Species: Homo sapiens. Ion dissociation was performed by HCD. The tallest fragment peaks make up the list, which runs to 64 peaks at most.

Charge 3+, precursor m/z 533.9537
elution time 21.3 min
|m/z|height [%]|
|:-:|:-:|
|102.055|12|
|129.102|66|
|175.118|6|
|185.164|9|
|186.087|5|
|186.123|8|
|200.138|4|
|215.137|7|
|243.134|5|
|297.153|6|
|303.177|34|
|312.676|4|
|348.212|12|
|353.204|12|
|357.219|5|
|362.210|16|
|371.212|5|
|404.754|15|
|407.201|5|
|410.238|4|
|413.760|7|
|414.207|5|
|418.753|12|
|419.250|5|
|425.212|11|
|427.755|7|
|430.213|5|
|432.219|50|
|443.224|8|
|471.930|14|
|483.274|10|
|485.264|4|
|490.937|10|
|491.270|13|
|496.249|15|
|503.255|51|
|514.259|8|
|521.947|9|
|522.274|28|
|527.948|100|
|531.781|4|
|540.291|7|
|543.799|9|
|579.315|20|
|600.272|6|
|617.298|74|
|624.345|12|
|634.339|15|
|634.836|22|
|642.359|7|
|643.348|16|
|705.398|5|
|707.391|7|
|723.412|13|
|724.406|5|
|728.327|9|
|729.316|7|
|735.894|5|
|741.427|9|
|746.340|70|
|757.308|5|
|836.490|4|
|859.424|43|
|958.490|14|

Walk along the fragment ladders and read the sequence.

The precursor at m/z 533.9537, charge 3+, has a neutral mass of 1598.839 Da.

From the C-terminus, the y series, with water plus one proton (19.018) as its origin:
y1 175.118: +156.100 = R
y? 303.177: +128.059 = a gap (could be Q, or A + G, in either order)
y? 432.219: +129.042 = E
y? 503.255: +71.036 = A
y? 617.298: +114.043 = N
y? 746.340: +129.042 = E
y? 859.424: +113.084 = L/I
y? 958.490: +99.066 = V
Step from the last y ion to MH+: 641.36 = an unresolved gap

b fragments, read from the N-terminus, starting with one proton (1.007):
b? 443.224: +442.217 = an unresolved gap
b? 514.259: +71.035 = A
b? 642.359: +128.100 = K
b? 741.427: +99.068 = V

From these steps alone: <442.217>AKVLENAE<128.059>R. Read L as L or I.

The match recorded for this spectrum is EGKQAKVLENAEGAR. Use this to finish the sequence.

Gap 442.217 -> EGKQ (442.218)
Gap 128.059 -> GA (128.059)
Peptide mass: 1598.838 Da (calculated).

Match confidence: 99%
Matched peaks:
102.055 → a1
175.118 → y1
186.087 → internal NA
186.123 → internal GK
200.138 → internal AK
215.137 → internal LE-CO
243.134 → internal LE
297.153 → b3-H2O
303.177 → y3
312.676 → b6-H2O++
362.210 → b7-H2O++
371.212 → b7++
414.207 → y4-H2O
418.753 → b8-H2O++
425.212 → b4-H2O
427.755 → b8++
430.213 → y8++
432.219 → y4
443.224 → b4
471.930 → y13+++
483.274 → b9-H2O++
490.937 → y14+++
491.270 → y14+++ isotope
496.249 → b5-H2O
503.255 → y5
514.259 → b5
527.948 → precursor-H2O+++
540.291 → b10-H2O++
543.799 → y10++
579.315 → y11++
600.272 → y6-NH3
617.298 → y6
624.345 → b6-H2O
634.339 → y12-H2O++
634.836 → y12-NH3++
642.359 → b6
643.348 → y12++
707.391 → y13++
723.412 → b7-H2O
728.327 → y7-H2O
729.316 → y7-NH3
735.894 → y14++
741.427 → b7
746.340 → y7
836.490 → b8-H2O
859.424 → y8
958.490 → y9